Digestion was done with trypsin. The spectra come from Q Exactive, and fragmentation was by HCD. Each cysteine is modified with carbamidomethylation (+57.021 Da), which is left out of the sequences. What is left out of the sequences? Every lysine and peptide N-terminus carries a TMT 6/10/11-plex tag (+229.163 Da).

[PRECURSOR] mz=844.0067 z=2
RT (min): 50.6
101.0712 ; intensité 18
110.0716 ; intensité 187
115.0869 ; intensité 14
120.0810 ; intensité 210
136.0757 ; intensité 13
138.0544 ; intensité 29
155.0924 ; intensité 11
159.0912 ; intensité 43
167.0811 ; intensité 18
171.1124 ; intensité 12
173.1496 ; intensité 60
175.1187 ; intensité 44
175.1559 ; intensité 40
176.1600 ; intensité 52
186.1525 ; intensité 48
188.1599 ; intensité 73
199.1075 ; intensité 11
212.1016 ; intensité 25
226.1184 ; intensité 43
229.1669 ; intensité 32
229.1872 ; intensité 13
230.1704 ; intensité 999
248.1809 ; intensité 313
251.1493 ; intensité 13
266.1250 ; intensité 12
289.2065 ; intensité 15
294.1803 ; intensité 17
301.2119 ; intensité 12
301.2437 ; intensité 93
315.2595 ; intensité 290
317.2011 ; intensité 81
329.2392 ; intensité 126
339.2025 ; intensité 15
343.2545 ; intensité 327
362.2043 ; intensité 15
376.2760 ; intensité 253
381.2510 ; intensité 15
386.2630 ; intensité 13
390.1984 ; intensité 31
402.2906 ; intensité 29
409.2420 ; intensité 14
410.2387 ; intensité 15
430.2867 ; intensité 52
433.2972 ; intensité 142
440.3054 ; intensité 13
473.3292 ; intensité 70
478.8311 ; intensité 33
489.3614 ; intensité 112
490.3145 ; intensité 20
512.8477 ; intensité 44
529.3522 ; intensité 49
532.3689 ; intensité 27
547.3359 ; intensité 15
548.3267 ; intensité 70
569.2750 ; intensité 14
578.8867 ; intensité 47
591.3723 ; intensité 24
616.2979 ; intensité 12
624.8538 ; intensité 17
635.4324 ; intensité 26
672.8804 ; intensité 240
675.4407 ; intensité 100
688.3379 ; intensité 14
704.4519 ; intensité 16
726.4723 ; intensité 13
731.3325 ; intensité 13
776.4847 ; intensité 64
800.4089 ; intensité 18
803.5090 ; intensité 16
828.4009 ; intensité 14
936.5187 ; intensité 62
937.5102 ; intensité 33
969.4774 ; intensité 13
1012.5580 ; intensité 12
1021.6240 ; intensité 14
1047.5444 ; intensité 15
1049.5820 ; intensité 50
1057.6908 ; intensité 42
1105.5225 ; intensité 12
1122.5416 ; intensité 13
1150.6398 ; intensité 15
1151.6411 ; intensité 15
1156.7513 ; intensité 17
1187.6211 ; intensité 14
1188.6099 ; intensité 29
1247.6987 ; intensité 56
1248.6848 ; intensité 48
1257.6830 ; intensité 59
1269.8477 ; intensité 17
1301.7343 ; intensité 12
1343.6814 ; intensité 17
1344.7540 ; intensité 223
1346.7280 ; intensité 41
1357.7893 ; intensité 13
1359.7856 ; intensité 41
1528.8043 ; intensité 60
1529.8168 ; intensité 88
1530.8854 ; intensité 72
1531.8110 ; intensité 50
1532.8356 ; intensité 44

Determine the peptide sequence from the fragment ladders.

Precursor record: m/z 844.0067 | charge 2+ | neutral mass 1685.999 Da.

The y series goes from the C-terminus, and its starting value is water plus a proton (19.018):
y1 376.2760: +357.2582 = K(+229.16)
y2 489.3614: +113.0854 = L/I
y3 675.4407: +186.0793 = W
y4 776.4847: +101.0440 = T
y5 936.5187: +160.0340 = C(+57.02)
y7 1150.6398: +214.1211 = maybe L/I + T; order not shown
y8 1247.6987: +97.0589 = P
y9 1344.7540: +97.0553 = P
From the last y ion up to MH+: 342.25 = L/I with the terminal +229.16

b series, read from the N-terminus, beginning at a proton (1.007):
b1 343.2545: +342.2472 = L/I with the terminal +229.16
b2 440.3054: +97.0509 = P
b? 1012.5580: +572.2526 = a gap (residues unknown)
From the end of the b ladder to the whole peptide (MH+, less water): 656.44 = a gap (residues unknown)

That gives LPP<214.1211>CTWLK; these steps do not settle the rest. Mass does not tell L from I, so L stands for either.

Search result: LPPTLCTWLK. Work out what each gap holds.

Gap 214.1211 -> TL (214.132)
Peptide mass: 1685.994 Da (calculated).

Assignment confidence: 99%
Peak assignments: 159.0912 is imm(W); 230.1704 is tag ion; 315.2595 is a1; 343.2545 is b1; 376.2760 is y1; 409.2420 is PPTL internal; 440.3054 is b2; 489.3614 is y2; 569.2750 is PPTLC internal; 672.8804 is y9++; 675.4407 is y3; 776.4847 is y4; 936.5187 is y5; 1012.5580 is b7; 1150.6398 is y7; 1151.6411 is y7 isotope; 1247.6987 is y8; 1344.7540 is y9